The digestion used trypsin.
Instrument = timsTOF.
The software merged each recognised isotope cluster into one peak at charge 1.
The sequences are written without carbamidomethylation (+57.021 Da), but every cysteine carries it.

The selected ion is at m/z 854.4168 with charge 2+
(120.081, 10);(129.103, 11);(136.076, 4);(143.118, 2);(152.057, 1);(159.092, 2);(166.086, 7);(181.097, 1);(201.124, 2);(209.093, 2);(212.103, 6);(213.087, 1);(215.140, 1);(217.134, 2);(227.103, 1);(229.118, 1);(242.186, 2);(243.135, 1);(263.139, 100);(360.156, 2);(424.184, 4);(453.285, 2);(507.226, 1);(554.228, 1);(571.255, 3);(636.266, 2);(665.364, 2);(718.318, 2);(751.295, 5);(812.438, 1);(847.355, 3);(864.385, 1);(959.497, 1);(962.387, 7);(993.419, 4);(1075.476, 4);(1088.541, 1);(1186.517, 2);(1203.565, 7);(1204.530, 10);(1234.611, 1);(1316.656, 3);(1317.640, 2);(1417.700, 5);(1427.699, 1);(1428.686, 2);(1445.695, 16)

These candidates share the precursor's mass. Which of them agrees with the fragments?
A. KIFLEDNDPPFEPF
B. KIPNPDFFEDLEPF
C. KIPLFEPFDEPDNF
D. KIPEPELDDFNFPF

B, sequence KIPNPDFFEDLEPF. Matches among the b and y ions: 5 for A, 11 for B, 3 for C and 4 for D.

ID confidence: very high
Peak annotations:
120.08 → imm(F)
166.09 → y1
201.12 → int(DL-CO)
209.09 → int(EP-H2O)
212.10 → int(PN)
213.09 → int(PD)
215.14 → int(LE-CO)
227.10 → int(EP)
229.12 → int(DL)
242.19 → b2
243.14 → int(LE)
263.14 → y2
360.16 → int(PDF)
424.18 → int(PNPD)
453.29 → b4
507.23 → int(PDFF)
571.26 → int(PNPDF)
636.27 → int(PDFFE)
665.36 → b6
718.32 → int(PNPDFF)
751.30 → int(PDFFED)
812.44 → b7
959.50 → b8
1088.54 → b9
1203.57 → b10
1316.66 → b11
1417.70 → a12
1427.70 → b12-H2O
1428.69 → b12-NH3
1445.70 → b12